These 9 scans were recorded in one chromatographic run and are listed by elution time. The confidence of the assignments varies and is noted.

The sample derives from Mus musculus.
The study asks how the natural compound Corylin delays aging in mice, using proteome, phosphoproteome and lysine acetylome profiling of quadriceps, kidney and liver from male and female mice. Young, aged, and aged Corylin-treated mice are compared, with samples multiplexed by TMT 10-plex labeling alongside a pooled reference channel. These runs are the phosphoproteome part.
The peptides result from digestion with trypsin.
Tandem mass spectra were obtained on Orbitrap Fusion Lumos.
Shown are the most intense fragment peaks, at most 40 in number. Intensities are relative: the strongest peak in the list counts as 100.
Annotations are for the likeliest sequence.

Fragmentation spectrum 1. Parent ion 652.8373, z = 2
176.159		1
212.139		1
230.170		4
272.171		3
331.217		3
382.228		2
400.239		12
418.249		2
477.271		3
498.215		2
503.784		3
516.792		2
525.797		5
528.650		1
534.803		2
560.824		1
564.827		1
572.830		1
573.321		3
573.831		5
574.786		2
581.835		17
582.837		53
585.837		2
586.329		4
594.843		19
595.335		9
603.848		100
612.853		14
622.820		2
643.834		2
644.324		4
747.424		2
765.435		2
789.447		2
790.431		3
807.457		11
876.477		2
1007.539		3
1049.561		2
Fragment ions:
| m/z | ion |
|---|---|
| 272.171 | y_2 |
| 807.457 | y_8 |
| 331.217 | b_1 |
| 498.215 | b_2 |
| 790.431 | y_8-NH3 |
| 876.477 | y_9-H3PO4 |
| 400.239 | b_2-H3PO4 |
| 516.792 | b_9-H3PO4^2 |
| 603.848 | precursor-H3PO4^2 |
| 643.834 | precursor-H2O^2 |
| 644.324 | precursor-NH3^2 |
| 230.170 | cleaved tag |
ID: [TMT6plex]-TS[Phospho]PGPAGRPR
Est. probability: 0.90
Share of listed intensity explained: 47%
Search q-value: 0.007
Stretches of unproven order: P3-R8, P9-R10

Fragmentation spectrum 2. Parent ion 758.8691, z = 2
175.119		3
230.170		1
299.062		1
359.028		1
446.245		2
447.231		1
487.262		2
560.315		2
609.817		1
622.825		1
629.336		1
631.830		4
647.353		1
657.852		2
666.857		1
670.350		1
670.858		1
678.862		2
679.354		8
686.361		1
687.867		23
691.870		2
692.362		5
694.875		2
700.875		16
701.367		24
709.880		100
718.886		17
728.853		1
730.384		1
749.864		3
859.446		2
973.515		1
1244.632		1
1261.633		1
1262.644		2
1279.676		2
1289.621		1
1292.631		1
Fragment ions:
| m/z | ion |
|---|---|
| 175.119 | y_1 |
| 447.231 | y_4 |
| 560.315 | y_5 |
| 446.245 | b_2 |
| 629.336 | y_6-H3PO4 |
| 730.384 | y_7-H3PO4 |
| 973.515 | y_9-H3PO4 |
| 487.262 | y_9-H3PO4^2 |
| 859.446 | b_6-H3PO4 |
| 1244.632 | b_10-H3PO4 |
| 622.825 | b_10-H3PO4^2 |
| 709.880 | precursor-H3PO4^2 |
| 749.864 | precursor-H2O^2 |
| 230.170 | cleaved tag |
ID: [TMT6plex]-SESRTS[Phospho]LGSQR
Est. probability: 0.60
Close rivals: [TMT6plex]-SESRT[Phospho]SLGSQR [0.25]; [TMT6plex]-SES[Phospho]RTSLGSQR [0.10]

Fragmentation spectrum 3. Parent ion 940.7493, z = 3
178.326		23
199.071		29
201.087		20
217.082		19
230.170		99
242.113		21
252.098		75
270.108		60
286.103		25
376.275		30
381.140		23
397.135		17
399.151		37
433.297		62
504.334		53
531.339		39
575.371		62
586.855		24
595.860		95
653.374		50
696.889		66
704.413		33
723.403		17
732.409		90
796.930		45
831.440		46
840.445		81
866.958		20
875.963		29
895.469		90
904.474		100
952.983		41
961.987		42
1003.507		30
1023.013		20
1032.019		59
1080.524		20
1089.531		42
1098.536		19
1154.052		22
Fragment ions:
| m/z | ion |
|---|---|
| 376.275 | y_1 |
| 433.297 | y_2 |
| 504.334 | y_3 |
| 575.371 | y_4 |
| 704.413 | y_5 |
| 531.339 | y_6^2 |
| 595.860 | y_7^2 |
| 653.374 | y_8^2 |
| 696.889 | y_9^2 |
| 732.409 | y_10^2 |
| 796.930 | y_11^2 |
| 840.445 | y_12^2 |
| 875.963 | y_13^2 |
| 904.474 | y_14^2 |
| 201.087 | b_2 |
| 586.855 | y_7-H2O^2 |
| 723.403 | y_10-H2O^2 |
| 831.440 | y_12-H2O^2 |
| 866.958 | y_13-H2O^2 |
| 895.469 | y_14-H2O^2 |
| 952.983 | y_15-NH3^2 |
| 1003.507 | y_16-NH3^2 |
| 1032.019 | y_17-NH3^2 |
| 1089.531 | y_18-NH3^2 |
| 1154.052 | y_19-NH3^2 |
| 270.108 | b_3-H3PO4 |
| 399.151 | b_4-H3PO4 |
| 199.071 | internal-SE-H2O |
| 217.082 | internal-SE |
| 230.170 | cleaved tag |
ID: [Acetyl]-ASS[Phospho]EEDGTNGASEASDEK[TMT6plex]EAAGK[TMT6plex]
Est. probability: 0.55
Close rivals: [Acetyl]-ASSEEDGT[Phospho]NGASEASDEK[TMT6plex]EAAGK[TMT6plex] [0.25]; [Acetyl]-ASSEEDGTNGAS[Phospho]EASDEK[TMT6plex]EAAGK[TMT6plex] [0.10]; [Acetyl]-AS[Phospho]SEEDGTNGASEASDEK[TMT6plex]EAAGK[TMT6plex] [0.05]

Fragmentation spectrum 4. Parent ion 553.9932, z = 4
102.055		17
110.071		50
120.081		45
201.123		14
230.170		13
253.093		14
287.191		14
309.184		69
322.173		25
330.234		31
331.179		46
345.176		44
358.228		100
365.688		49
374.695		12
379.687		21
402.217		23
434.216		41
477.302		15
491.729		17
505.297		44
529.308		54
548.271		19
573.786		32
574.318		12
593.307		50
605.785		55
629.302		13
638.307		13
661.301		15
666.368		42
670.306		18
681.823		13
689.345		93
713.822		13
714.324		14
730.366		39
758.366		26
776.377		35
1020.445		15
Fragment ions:
| m/z | ion |
|---|---|
| 593.307 | y_5 |
| 730.366 | y_6 |
| 365.688 | y_6^2 |
| 434.216 | y_7^2 |
| 491.729 | y_8^2 |
| 548.271 | y_9^2 |
| 605.785 | y_10^2 |
| 670.306 | y_11^2 |
| 713.822 | y_12^2 |
| 287.191 | b_1 |
| 358.228 | b_2 |
| 505.297 | b_3 |
| 529.308 | y_5-CH4SO |
| 666.368 | y_6-CH4SO |
| 402.217 | y_7-CH4SO^2 |
| 573.786 | y_10-CH4SO^2 |
| 638.307 | y_11-CH4SO^2 |
| 661.301 | y_11-H2O^2 |
| 681.823 | y_12-CH4SO^2 |
| 574.318 | b_4-H3PO4 |
| 689.345 | b_5-H3PO4 |
| 776.377 | b_6-H3PO4 |
| 1020.445 | b_8-H3PO4 |
| 330.234 | a_2 |
| 477.302 | a_3 |
| 201.123 | internal-SL |
| 253.093 | internal-DH |
| 102.055 | Imm-E |
| 110.071 | Imm-H |
| 120.081 | Imm-F |
| 230.170 | cleaved tag |
| 714.324 | y_12^2 iso1 |
ID: [TMT6plex]-GAFS[Phospho]DSEDIDHHSLM[Oxidation]AR
Est. probability: 0.98
Share of listed intensity explained: 80%
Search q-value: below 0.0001
Stretches of unproven order: S4-D5, S13-R17

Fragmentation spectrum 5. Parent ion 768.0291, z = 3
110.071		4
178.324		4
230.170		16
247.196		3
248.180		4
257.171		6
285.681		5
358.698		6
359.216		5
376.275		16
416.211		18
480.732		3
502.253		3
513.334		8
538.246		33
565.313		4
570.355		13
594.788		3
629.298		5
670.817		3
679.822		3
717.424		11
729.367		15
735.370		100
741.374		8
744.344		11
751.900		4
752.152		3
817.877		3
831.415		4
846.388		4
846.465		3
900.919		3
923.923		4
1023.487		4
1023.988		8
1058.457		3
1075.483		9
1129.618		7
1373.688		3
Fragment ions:
| m/z | ion |
|---|---|
| 376.275 | y_1 |
| 513.334 | y_2 |
| 257.171 | y_2^2 |
| 570.355 | y_3 |
| 285.681 | y_3^2 |
| 717.424 | y_4 |
| 359.216 | y_4^2 |
| 846.465 | y_5 |
| 358.698 | b_5^2 |
| 831.415 | b_6 |
| 416.211 | b_6^2 |
| 480.732 | b_7^2 |
| 1075.483 | b_8 |
| 538.246 | b_8^2 |
| 594.788 | b_9^2 |
| 1129.618 | y_8-H3PO4 |
| 565.313 | y_8-H3PO4^2 |
| 1373.688 | y_10-H3PO4 |
| 1058.457 | b_8-NH3 |
| 629.298 | b_10-H3PO4^2 |
| 679.822 | b_11-H3PO4^2 |
| 744.344 | b_12-H3PO4^2 |
| 817.877 | b_13-H3PO4^2 |
| 846.388 | b_14-H3PO4^2 |
| 735.370 | precursor-H3PO4^3 |
| 110.071 | Imm-H |
| 230.170 | cleaved tag |
ID: [TMT6plex]-ASRGDDEDIS[Phospho]TEFGHK[TMT6plex]
Est. probability: 0.95
Share of listed intensity explained: 82%
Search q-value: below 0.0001
Stretches of unproven order: A1-D5, S10-T11

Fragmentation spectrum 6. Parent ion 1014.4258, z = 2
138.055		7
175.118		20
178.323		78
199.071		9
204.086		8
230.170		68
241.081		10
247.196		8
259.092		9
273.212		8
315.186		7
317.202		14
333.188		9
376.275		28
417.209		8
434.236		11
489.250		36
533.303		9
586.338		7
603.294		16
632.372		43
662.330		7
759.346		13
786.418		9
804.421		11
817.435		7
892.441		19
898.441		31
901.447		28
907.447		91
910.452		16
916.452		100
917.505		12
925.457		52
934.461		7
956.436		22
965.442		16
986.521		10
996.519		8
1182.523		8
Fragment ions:
| m/z | ion |
|---|---|
| 175.118 | y_1 |
| 333.188 | y_3 |
| 434.236 | y_4 |
| 533.303 | y_5 |
| 632.372 | y_6 |
| 804.421 | y_8 |
| 917.505 | y_9 |
| 317.202 | b_1 |
| 489.250 | b_3 |
| 603.294 | b_4 |
| 417.209 | y_4-NH3 |
| 986.521 | y_10-H3PO4 |
| 759.346 | b_6-H3PO4 |
| 965.442 | precursor-H3PO4^2 |
| 230.170 | cleaved tag |
ID: [TMT6plex]-SGDNS[Phospho]SSS[Phospho]LGDVVTGTR
Est. probability: 0.50
Close rivals: [TMT6plex]-SGDNSS[Phospho]SS[Phospho]LGDVVTGTR [0.25]; [TMT6plex]-SGDNSSS[Phospho]S[Phospho]LGDVVTGTR [0.15]; [TMT6plex]-SGDNS[Phospho]SS[Phospho]SLGDVVTGTR [0.05]

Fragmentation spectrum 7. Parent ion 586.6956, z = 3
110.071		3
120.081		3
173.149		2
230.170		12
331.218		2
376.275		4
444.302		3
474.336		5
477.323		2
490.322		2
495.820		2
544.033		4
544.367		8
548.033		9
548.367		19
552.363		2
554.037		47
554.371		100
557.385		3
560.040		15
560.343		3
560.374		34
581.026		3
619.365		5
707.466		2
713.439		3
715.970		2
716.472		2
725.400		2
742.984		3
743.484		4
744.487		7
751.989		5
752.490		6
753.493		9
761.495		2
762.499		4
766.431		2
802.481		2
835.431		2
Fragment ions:
| m/z | ion |
|---|---|
| 376.275 | y_1 |
| 477.323 | y_2 |
| 474.336 | y_4^2 |
| 331.218 | b_1 |
| 444.302 | b_2 |
| 557.385 | b_3 |
| 552.363 | y_6-H3PO4^2 |
| 713.439 | b_5-H3PO4 |
| 554.037 | precursor-H3PO4^3 |
| 230.170 | cleaved tag |
ID: [TMT6plex]-TLLSS[Phospho]LK[TMT6plex]TK[TMT6plex]
Est. probability: 0.55
Close rivals: [TMT6plex]-TLLS[Phospho]SLK[TMT6plex]TK[TMT6plex] [0.40]

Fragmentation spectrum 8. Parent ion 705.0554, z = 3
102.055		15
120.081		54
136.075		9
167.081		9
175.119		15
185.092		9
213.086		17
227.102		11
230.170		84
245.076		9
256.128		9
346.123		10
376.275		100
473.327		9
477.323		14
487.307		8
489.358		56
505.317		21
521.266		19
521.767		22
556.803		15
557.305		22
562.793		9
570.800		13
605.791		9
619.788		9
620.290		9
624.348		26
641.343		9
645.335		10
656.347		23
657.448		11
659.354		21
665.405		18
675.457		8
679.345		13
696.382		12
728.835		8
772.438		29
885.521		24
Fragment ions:
| m/z | ion |
|---|---|
| 376.275 | y_1 |
| 489.358 | y_2 |
| 675.457 | y_4 |
| 557.305 | y_13^3 |
| 659.354 | b_4 |
| 772.438 | b_5 |
| 885.521 | b_6 |
| 657.448 | y_4-H2O |
| 641.343 | b_4-H2O |
| 102.055 | Imm-E |
| 230.170 | cleaved tag |
ID: [TMT6plex]-VDQSILTGES[Phospho]VSVIK[TMT6plex]
Est. probability: 0.65
Close rivals: [TMT6plex]-VDQSILT[Phospho]GESVSVIK[TMT6plex] [0.20]; [TMT6plex]-VDQSILTGESVS[Phospho]VIK[TMT6plex] [0.05]

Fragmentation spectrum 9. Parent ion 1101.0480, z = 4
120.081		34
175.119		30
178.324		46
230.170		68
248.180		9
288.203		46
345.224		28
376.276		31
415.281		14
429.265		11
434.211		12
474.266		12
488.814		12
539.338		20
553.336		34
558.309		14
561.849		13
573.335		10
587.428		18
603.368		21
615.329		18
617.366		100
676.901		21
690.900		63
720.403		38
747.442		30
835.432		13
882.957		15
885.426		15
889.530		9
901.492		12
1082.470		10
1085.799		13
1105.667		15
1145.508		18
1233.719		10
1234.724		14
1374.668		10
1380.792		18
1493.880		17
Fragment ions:
| m/z | ion |
|---|---|
| 175.119 | y_1 |
| 288.203 | y_2 |
| 345.224 | y_3 |
| 474.266 | y_4 |
| 573.335 | y_5 |
| 720.403 | y_6 |
| 835.432 | y_7 |
| 587.428 | b_1 |
| 415.281 | b_3^2 |
| 488.814 | b_4^2 |
| 1105.667 | b_5 |
| 553.336 | b_5^2 |
| 1233.719 | b_6 |
| 617.366 | b_6^2 |
| 1380.792 | b_7 |
| 690.900 | b_7^2 |
| 1493.880 | b_8 |
| 747.442 | b_8^2 |
| 120.081 | Imm-F |
| 230.170 | cleaved tag |
| 1234.724 | b_6 iso1 |
ID: [TMT6plex]-K[TMT6plex]IEFEQFLPMMQAISNNK[TMT6plex]DQGGY[Phospho]EDFVEGLR
Est. probability: 0.65
Close rivals: [TMT6plex]-K[TMT6plex]IEFEQFLPMMQAIS[Phospho]NNK[TMT6plex]DQGGYEDFVEGLR [0.25]